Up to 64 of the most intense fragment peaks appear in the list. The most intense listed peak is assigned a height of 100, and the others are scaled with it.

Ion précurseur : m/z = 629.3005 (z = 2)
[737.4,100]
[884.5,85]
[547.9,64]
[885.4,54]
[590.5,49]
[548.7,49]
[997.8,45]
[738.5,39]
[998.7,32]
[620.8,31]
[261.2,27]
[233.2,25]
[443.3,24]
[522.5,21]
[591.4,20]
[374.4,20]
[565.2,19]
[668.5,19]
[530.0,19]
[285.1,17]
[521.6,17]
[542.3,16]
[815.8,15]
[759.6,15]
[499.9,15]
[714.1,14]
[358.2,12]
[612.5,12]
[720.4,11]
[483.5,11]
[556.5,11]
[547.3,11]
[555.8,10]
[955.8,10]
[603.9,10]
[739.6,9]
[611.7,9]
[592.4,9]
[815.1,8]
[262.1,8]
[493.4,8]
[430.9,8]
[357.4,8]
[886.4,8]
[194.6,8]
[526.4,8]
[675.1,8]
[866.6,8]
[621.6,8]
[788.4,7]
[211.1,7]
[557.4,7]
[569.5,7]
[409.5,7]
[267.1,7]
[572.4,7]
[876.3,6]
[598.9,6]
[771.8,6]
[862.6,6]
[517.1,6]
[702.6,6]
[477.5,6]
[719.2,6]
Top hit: YPIFFFGTHE
Confidence in the match: 99%
Modifications: none
Formula: C64H80N12O15
Monoisotopic mass: 1256.5866 Da
Share of listed intensity explained: 59%
Observed mass: 1256.586 Da
Cleavage: one end was not made by the enzyme
Order not shown by the fragments: G7-T8, H9-E10
Annotated peaks:
[737.4,100] y6
[884.5,85] y7
[547.9,64] y9^2+
[885.4,54] y7 M+1
[590.5,49] y5
[548.7,49] unassigned
[997.8,45] y8
[738.5,39] y6 M+1
[998.7,32] y8 M+1
[620.8,31] prec-H2O^2+
[261.2,27] b2
[233.2,25] a2
[443.3,24] y4
[522.5,21] unassigned
[591.4,20] y5 M+1
[374.4,20] b3
[565.2,19] unassigned
[668.5,19] b5
[530.0,19] unassigned
[285.1,17] y2
[521.6,17] b4
[542.3,16] unassigned
[815.8,15] unassigned
[759.6,15] unassigned
[499.9,15] unassigned
[714.1,14] unassigned
[358.2,12] unassigned
[612.5,12] unassigned
[720.4,11] unassigned
[483.5,11] unassigned
[556.5,11] unassigned
[547.3,11] unassigned
[555.8,10] unassigned
[955.8,10] unassigned
[603.9,10] unassigned
[739.6,9] unassigned
[611.7,9] unassigned
[592.4,9] unassigned
[815.1,8] unassigned
[262.1,8] unassigned
[493.4,8] a4
[430.9,8] unassigned
[357.4,8] unassigned
[886.4,8] unassigned
[194.6,8] unassigned
[526.4,8] unassigned
[675.1,8] unassigned
[866.6,8] y7-H2O
[621.6,8] unassigned
[788.4,7] unassigned
[211.1,7] unassigned
[557.4,7] unassigned
[569.5,7] unassigned
[409.5,7] unassigned
[267.1,7] unassigned
[572.4,7] y5-H2O
[876.3,6] unassigned
[598.9,6] unassigned
[771.8,6] unassigned
[862.6,6] unassigned
[517.1,6] unassigned
[702.6,6] unassigned
[477.5,6] unassigned
[719.2,6] unassigned

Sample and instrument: This one is from Homo sapiens. Recorded for this sample: material: cerebral cortex; time: prenatal. Cleaved with trypsin. The instrument was LTQ Orbitrap Velos, and the fragmentation method was CID. Low-resolution MS/MS; allow 0.5 m/z on fragment masses.